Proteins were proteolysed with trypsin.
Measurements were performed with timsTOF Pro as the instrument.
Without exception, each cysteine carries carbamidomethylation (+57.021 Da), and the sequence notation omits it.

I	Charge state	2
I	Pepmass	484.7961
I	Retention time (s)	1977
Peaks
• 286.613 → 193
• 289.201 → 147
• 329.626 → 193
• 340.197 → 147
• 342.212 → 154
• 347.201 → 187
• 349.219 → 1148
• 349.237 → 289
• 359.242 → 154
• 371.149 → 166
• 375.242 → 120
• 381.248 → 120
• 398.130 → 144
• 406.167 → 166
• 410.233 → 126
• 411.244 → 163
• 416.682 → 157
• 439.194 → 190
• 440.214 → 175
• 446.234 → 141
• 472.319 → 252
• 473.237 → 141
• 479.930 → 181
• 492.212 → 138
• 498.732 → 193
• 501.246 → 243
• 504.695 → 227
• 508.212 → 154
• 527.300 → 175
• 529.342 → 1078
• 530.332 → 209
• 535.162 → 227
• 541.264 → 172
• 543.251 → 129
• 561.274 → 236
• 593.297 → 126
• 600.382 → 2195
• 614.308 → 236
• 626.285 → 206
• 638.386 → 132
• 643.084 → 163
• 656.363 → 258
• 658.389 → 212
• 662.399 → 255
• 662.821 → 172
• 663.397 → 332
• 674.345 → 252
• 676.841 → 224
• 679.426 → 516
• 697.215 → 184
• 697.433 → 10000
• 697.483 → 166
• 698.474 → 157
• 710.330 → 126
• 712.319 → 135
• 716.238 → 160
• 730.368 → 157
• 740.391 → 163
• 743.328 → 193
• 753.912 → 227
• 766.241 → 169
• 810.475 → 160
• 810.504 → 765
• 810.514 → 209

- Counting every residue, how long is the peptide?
  The peptide is 10 residues long.

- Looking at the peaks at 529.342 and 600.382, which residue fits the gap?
  Gap 71.040: alanine (A), residue mass 71.037.

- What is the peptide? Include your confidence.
  - SAIPAGLAIR [confident]

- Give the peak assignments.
  359.242 y3 +AIR, 472.319 y4 +L, 529.342 y5 +G, 600.382 y6 +A, 697.433 y7 +P, 349.219 y7++, 810.514 y8 +I, 342.212 y3-NH3

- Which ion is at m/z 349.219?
  Ion y7++ is the peak at m/z 349.219: the last 7 residues (PAGLAIR), charge 2+.

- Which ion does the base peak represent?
  Identity of m/z 697.433: y7 - the last 7 residues (PAGLAIR), charge 1+.